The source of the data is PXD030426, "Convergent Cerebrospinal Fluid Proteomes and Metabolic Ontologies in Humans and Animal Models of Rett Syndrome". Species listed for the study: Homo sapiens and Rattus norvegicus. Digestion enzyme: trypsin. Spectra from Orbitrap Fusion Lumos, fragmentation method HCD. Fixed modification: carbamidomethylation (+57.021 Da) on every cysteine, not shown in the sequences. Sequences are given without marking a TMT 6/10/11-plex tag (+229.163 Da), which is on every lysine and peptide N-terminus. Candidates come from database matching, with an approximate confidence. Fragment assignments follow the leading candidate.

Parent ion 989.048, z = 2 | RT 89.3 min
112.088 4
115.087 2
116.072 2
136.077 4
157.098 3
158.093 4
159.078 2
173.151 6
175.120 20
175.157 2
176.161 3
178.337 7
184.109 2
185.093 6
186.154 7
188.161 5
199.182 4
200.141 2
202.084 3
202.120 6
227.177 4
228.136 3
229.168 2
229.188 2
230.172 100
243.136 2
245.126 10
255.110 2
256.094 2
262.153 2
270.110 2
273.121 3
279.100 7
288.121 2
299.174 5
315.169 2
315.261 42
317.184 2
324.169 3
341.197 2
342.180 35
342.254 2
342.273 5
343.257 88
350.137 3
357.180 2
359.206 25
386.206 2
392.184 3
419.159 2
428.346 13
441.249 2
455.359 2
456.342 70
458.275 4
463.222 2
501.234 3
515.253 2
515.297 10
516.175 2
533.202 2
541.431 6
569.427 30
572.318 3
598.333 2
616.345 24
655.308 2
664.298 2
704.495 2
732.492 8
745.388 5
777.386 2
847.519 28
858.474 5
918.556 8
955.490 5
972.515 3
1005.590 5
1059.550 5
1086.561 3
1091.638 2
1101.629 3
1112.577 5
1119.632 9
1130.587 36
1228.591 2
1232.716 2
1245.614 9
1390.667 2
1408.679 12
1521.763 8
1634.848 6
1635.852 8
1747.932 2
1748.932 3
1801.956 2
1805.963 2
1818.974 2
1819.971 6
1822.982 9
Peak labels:
tag ion: 230.172
b1+: 343.257
b2+: 456.342
a1+: 315.261
y11+: 1130.587
y3-NH3+: 342.180
b3+: 569.427
b5+: 847.519
y3+: 359.206
y6+: 616.345
y1+: 175.120
a2+: 428.346
y13+: 1408.679
y5+: 515.297
y2-NH3+: 245.126
b8+: 1119.632
y12+: 1245.614
b6+: 918.556
y15+ isotope: 1635.852
b4+: 732.492
y14+: 1521.763
int. YD: 279.100
a3+: 541.431
int. PS: 185.093
y15+: 1634.848
b7+: 1005.590
y10+: 1059.550
y8+: 858.474
y9-NH3+: 955.490
y11-H2O+: 1112.577
y7+: 745.388
y4+: 458.275
y1-NH3+: 158.093
Y immonium: 136.077
int. LI-CO: 199.182
R-NH3 immonium: 112.088
int. LI: 227.177
int. IYD: 392.184
int. GV: 157.098
int. ASN: 273.121
int. SN: 202.084
int. YDA: 350.137
b8-H2O+: 1101.629
y9+: 972.515
int. NL: 228.136
int. SNL: 315.169
int. ASNL: 386.206
b9+: 1232.716
y2+: 262.153
y12-NH3+: 1228.591
a8+: 1091.638
y3-H2O+: 341.197
a4+: 704.495
int. LE: 243.136
int. AS: 159.078
int. NLE: 357.180
int. NL-CO: 200.141
y6-H2O+: 598.333
int. IYDA: 463.222
int. ETG-H2O: 270.110
int. ASN-H2O: 255.110
int. ETG: 288.121
y13-H2O+: 1390.667
y4-NH3+: 441.249
Candidates, best first:
1. LLIYDASNLETGVPSR (0.99)
Monoisotopic mass: 1976.0781 Da | Share of listed intensity explained: 87% | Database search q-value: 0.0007 | Order not shown by the fragments: none